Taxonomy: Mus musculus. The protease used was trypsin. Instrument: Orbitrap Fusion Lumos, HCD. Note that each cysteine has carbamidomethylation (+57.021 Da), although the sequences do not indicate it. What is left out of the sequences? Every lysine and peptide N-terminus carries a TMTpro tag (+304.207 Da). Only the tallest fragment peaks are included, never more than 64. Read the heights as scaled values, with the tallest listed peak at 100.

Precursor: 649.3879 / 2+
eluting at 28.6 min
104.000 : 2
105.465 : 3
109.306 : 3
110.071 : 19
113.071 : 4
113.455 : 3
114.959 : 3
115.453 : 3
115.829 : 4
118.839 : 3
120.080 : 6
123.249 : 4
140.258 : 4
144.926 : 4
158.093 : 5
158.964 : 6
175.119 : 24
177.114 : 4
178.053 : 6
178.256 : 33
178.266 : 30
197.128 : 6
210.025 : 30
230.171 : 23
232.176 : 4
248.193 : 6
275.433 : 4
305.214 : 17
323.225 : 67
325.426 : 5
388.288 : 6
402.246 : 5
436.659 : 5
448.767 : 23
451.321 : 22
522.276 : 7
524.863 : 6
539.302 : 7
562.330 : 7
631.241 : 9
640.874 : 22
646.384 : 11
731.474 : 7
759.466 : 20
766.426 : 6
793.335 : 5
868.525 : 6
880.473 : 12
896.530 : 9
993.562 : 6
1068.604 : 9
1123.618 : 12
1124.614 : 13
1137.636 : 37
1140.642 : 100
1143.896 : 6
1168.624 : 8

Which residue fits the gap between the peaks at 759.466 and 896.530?
Measured gap 137.064 versus residue mass 137.059: a match to histidine (H).

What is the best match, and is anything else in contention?
LNNLHVQR, probability 0.99

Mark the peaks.
  110.071 immonium H
  158.093 y1-NH3
  175.119 y1
  305.214 cleaved tag
  402.246 y3
  448.767 b5 2+
  522.276 y4-NH3
  539.302 y4
  562.330 b7 2+
  640.874 precursor-NH3 2+
  646.384 b3
  731.474 a4
  759.466 b4
  766.426 y6
  868.525 a5
  880.473 y7
  896.530 b5

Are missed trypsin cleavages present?
There are none.